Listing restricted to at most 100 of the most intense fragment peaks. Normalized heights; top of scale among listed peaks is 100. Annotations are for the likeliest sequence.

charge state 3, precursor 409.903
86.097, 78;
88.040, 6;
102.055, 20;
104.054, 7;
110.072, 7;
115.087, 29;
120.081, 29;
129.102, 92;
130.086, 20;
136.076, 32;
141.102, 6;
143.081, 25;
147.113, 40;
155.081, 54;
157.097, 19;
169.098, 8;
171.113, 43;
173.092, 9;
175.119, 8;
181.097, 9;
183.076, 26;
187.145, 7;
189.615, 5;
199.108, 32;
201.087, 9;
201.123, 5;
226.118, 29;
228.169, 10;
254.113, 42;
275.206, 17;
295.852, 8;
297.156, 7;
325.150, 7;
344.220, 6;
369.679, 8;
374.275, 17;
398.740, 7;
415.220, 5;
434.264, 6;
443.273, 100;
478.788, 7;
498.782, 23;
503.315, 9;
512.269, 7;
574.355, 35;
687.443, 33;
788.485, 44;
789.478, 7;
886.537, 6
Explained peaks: 86.097 imm(L/I); 102.055 a1; 115.087 internal-AA-28; 129.102 y1-18; 130.086 y1-17; 141.102 internal-AP-28; 143.081 internal-AA; 147.113 y1; 169.098 internal-AP; 171.113 internal-PT-28; 173.092 a2; 181.097 internal-PT-18; 183.076 b2-18; 199.108 internal-PT; 201.087 b2; 228.169 internal-VK; 254.113 b3-18; 275.206 y2; 325.150 b4-18; 344.220 y6^2+; 374.275 y3; 415.220 internal-TLAE; 434.264 y8-18^2+; 443.273 y8^2+; 478.788 y9^2+; 503.315 y4; 512.269 internal-PTLAE; 574.355 y5; 687.443 y6; 788.485 y7
Candidates: {"EAAAPTLAEVKK": "secure, 99%"}
Matched intensity: 74% | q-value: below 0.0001 | Taxon: Caulobacter vibrioides

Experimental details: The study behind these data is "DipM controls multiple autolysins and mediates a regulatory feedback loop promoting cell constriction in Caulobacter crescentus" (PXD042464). Organism of origin: Caulobacter vibrioides. Sample details: strain: NA1000 derivative; material: cells; extract: anti-FLAG co-immunoprecipitation after formaldehyde crosslinking. Protease: trypsin. How were the spectra acquired? On Q Exactive Plus, using HCD.